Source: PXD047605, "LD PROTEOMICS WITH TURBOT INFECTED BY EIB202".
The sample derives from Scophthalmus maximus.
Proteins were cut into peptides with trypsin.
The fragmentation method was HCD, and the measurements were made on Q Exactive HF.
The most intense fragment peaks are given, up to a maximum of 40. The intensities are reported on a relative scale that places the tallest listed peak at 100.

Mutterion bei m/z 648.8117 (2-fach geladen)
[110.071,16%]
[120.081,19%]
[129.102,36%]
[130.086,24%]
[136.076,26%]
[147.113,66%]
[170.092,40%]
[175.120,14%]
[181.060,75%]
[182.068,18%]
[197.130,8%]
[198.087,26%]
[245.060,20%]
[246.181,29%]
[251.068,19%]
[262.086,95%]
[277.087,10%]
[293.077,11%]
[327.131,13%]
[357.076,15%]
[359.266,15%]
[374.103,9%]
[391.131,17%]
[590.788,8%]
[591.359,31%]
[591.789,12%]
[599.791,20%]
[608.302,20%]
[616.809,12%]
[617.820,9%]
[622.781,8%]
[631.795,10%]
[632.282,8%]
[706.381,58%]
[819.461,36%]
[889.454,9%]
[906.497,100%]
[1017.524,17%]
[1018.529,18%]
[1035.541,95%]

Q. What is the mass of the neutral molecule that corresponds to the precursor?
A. Result 1295.609 Da; calc: (m/z − 1.00728) × 2.

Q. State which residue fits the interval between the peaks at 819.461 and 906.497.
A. Difference 87.036, in line with serine (S) (residue mass 87.032).

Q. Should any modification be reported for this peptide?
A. Yes, this peptide carries oxidation on M2.

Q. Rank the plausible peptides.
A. NM[+15.9949]ESLDTMLVK
Estimated confidence: high

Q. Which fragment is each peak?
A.
906.497,y8
262.086,b2
1035.541,y9
147.113,y1
706.381,y6
819.461,y7
129.102,y1-H2O
591.359,y5
246.181,y2
198.087,b2-CH4SO
130.086,y1-NH3
245.060,b2-NH3
1018.529,y9-NH3
391.131,b3
1017.524,y9-H2O
359.266,y3
327.131,b3-CH4SO
616.809,precursor-CH4SO++
591.789,y10++
277.087,internal M[+15.9949]E
374.103,b3-NH3

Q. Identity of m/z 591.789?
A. Peak at m/z 591.789, assigned y10++: the last 10 residues (MESLDTMLVK), charge 2+.

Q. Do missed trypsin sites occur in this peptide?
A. The peptide contains none.